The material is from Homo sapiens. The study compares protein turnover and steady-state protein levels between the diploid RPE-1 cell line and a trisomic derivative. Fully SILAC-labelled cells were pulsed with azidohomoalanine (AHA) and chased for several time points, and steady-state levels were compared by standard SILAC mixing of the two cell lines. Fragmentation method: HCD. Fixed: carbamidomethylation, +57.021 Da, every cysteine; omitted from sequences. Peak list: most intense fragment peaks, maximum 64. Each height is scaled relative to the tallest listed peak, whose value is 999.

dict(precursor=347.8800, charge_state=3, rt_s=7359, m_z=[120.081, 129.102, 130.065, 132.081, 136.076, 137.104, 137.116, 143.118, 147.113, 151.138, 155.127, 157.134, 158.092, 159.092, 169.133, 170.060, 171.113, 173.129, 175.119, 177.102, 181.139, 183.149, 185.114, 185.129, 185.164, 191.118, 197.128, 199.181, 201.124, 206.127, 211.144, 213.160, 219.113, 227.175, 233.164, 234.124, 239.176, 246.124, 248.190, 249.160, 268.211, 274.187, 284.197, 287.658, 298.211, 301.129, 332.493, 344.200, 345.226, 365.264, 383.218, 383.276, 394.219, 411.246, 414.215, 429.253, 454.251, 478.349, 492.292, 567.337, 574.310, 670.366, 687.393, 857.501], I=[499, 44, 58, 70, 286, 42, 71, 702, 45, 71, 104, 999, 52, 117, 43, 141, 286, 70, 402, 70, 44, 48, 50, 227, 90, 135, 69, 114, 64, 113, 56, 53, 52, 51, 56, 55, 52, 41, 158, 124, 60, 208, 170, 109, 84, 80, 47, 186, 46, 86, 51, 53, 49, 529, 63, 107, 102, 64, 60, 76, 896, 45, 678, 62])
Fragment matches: 175.119: y_1+ +R, 274.187: y_2+ +V, 411.246: y_3+ +H, 206.127: y_3++, 574.310: y_4+ +Y, 287.658: y_4++, 687.393: y_5+ +L, 344.200: y_5++, 857.501: y_7+ +GL, 429.253: y_7++, 185.129: b_2+ +AL, 158.092: y_1-NH3+, 394.219: y_3-NH3+, 670.366: y_5-NH3+, 157.134: a_2+, 143.118: internal LG-CO, 171.113: internal LG, 199.181: internal LL-CO, 227.175: internal LL, 284.197: internal LGL, 301.129: internal YH, 414.215: internal LYH, 136.076: immonium Y
Proposed peptide: ALGLLYHVR (confidence 99%)
PTMs: none; Formula: C49H80N14O11; Explained intensity: 66%; Backbone bonds with an ion: 6 of 8; Protein's organism: Homo sapiens